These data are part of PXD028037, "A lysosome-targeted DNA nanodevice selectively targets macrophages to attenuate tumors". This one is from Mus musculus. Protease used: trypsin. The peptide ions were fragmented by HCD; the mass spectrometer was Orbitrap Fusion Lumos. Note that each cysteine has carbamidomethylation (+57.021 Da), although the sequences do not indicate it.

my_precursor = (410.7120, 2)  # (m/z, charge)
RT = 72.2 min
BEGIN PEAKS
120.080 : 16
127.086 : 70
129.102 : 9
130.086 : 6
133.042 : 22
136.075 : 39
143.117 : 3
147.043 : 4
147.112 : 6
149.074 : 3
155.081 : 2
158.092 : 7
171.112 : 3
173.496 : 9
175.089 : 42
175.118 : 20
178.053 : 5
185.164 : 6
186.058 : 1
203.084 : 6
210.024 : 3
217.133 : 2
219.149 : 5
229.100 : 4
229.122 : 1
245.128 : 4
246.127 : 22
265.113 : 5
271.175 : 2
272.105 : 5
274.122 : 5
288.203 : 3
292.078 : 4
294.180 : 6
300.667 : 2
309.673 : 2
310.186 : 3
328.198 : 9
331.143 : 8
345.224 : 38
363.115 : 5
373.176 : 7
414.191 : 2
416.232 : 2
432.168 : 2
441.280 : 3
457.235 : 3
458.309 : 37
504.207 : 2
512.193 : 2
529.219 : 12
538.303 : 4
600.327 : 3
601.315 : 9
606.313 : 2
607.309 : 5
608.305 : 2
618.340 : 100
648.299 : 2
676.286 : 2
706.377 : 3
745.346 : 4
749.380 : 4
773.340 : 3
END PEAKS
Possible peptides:
  AMCIGLR - near certain
Chemical formula: C33H61N11O9S2
Theoretical neutral mass: 819.4095 Da
Precursor error: -0.1 ppm
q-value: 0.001
From protein: ADP-ribosylhydrolase ARH1 (Adprh, P54923)
Species: Mus musculus
What each peak is: 618.340 = y5 | 175.089 = a2 | 345.224 = y3 | 458.309 = y4 | 246.127 = CI-CO internal | 133.042 = imm. C(cam) | 175.118 = y1 | 328.198 = y3-NH3 | 601.315 = y5-NH3 | 331.143 = CIG internal | 158.092 = y1-NH3 | 203.084 = b2 | 274.122 = CI internal | 363.115 = b3 | 292.078 = MC internal | 749.380 = y6 | 171.112 = IG internal | 143.117 = IG-CO internal | 288.203 = y2 | 441.280 = y4-NH3 | 271.175 = y2-NH3 | 309.673 = y5 2+